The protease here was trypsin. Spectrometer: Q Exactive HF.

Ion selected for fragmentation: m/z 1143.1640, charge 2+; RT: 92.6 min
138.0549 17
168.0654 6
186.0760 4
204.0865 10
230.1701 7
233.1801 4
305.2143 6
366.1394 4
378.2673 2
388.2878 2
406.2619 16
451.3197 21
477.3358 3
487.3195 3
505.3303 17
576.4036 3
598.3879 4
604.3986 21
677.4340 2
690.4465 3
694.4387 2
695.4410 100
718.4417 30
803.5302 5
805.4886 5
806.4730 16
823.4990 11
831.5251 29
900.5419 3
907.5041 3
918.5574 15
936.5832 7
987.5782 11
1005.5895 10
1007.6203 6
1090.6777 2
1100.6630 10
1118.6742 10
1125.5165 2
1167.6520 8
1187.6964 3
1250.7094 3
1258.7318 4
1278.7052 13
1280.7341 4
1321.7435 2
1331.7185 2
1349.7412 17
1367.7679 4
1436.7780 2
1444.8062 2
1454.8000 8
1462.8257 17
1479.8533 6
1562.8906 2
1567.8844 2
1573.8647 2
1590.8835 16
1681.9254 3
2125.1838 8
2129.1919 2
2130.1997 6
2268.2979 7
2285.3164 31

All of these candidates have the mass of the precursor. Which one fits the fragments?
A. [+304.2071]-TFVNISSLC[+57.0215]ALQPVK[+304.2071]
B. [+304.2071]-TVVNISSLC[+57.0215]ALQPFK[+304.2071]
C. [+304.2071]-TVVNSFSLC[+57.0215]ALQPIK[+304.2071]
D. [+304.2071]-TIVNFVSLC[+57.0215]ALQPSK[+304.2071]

Option B: [+304.2071]-TVVNISSLC[+57.0215]ALQPFK[+304.2071].

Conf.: 0.99
Marked peaks: 305.21 whole tag; 378.27 a1; 406.26 b1; 451.32 y1; 477.34 a2; 487.32 b2-18; 505.33 b2; 576.40 a3; 598.39 y2; 604.40 b3; 677.43 y3-18; 690.45 a4; 695.44 y3; 718.44 b4; 803.53 a5; 805.49 y4-18; 806.47 y4-17; 823.50 y4; 831.53 b5; 900.54 b6-18; 918.56 b6; 936.58 y5; 987.58 b7-18; 1005.59 b7; 1007.62 y6; 1090.68 a8; 1100.66 b8-18; 1118.67 b8; 1167.65 y7; 1250.71 a9; 1278.71 b9; 1280.73 y8; 1321.74 a10; 1331.72 b10-18; 1349.74 b10; 1367.77 y9; 1436.78 y10-18; 1444.81 b11-18; 1454.80 y10; 1462.83 b11; 1562.89 a12; 1567.88 y11; 1573.86 b12-17; 1590.88 b12; 1681.93 y12; 2285.32 precursor